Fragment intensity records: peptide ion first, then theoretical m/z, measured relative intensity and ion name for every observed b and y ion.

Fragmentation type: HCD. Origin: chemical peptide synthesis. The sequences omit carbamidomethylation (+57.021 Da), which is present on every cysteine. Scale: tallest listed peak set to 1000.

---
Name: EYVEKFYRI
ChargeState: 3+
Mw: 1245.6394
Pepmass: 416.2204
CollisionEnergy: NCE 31
MZ: [132.10, 288.20, 299.67, 363.72, 428.24, 451.27, 477.77, 598.33, 726.43, 855.47]
I: [169, 92, 19, 129, 134, 415, 137, 1000, 352, 190]
ann: ["y1", "y2", "y4++", "y5++", "y6++", "y3", "y7++", "y4", "y5", "y6"]

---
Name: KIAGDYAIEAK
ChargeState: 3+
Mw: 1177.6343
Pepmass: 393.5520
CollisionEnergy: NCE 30
MZ: [147.11, 218.15, 230.64, 242.19, 266.16, 313.22, 347.19, 370.24, 460.28, 485.27, 531.31, 648.34, 719.37]
I: [755, 1000, 135, 63, 103, 59, 457, 39, 878, 837, 489, 457, 112]
ann: ["y1", "y2", "y4++", "b2", "y5++", "b3", "y3", "b4", "y4", "b5", "y5", "b6", "b7"]

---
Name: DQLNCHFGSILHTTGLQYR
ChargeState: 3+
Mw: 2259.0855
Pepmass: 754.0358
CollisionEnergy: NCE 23
MZ: [175.12, 244.09, 357.18, 466.24, 471.22, 488.25, 544.80, 586.76, 601.34, 631.25, 636.35, 643.30, 711.83, 737.39, 746.90, 762.36, 768.31, 812.88, 815.43, 838.44, 895.44, 915.38, 952.47, 961.96, 975.50, 1009.01, 1285.60]
I: [110, 1000, 248, 55, 162, 712, 222, 138, 65, 81, 279, 126, 989, 684, 413, 617, 146, 221, 526, 958, 436, 114, 813, 92, 368, 566, 229]
ann: ["y1", "b2", "b3", "y3", "b4", "y8++", "y9++", "b10++", "y10++", "b5", "y5", "b11++", "b12++", "y6", "y13++", "b13++", "b6", "b14++", "y14++", "y7", "y15++", "b7", "y16++", "b17++", "y8", "y17++", "b11"]

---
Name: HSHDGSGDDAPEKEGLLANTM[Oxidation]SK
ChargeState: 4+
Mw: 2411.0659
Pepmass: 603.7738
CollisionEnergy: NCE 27
MZ: [239.10, 267.61, 311.12, 339.63, 390.70, 397.15, 454.66, 478.58, 490.18, 502.26, 507.21, 544.90, 582.60, 596.27, 597.95, 667.31, 717.37, 752.89, 780.39, 810.40, 816.85, 867.91, 896.43, 908.31, 950.50, 979.35, 1079.54]
I: [117, 154, 134, 169, 190, 465, 823, 140, 922, 119, 150, 252, 132, 499, 207, 781, 1000, 387, 387, 210, 457, 288, 267, 155, 113, 219, 114]
ann: ["b4++", "b5++", "b6++", "b7++", "y7++", "b8++", "b9++", "y13+++", "b10++", "y14+++", "b15+++", "b16+++", "b17+++", "y5", "y17+++", "y6", "y13++", "y14++", "y7", "y15++", "b16++", "y16++", "y17++", "b9", "y9", "b10", "y10"]

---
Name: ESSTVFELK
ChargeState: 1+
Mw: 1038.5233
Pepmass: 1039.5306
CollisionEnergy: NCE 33
MZ: [147.11, 217.08, 260.20, 304.11, 389.24, 405.16, 504.23, 536.31, 635.38, 651.30, 736.42, 780.34, 823.46, 893.43, 910.49]
I: [164, 64, 417, 34, 281, 165, 281, 1000, 188, 123, 92, 114, 121, 41, 71]
ann: ["y1", "b2", "y2", "b3", "y3", "b4", "b5", "y4", "y5", "b6", "y6", "b7", "y7", "b8", "y8"]

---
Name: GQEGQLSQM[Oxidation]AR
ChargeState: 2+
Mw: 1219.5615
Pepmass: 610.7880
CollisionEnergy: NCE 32
MZ: [175.12, 186.09, 246.16, 315.13, 393.19, 521.25, 608.28, 613.29, 721.37, 849.42, 906.45, 1035.49]
I: [245, 1000, 127, 323, 165, 275, 996, 106, 717, 187, 587, 487]
ann: ["y1", "b2", "y2", "b3", "y3", "y4", "y5", "b6", "y6", "y7", "y8", "y9"]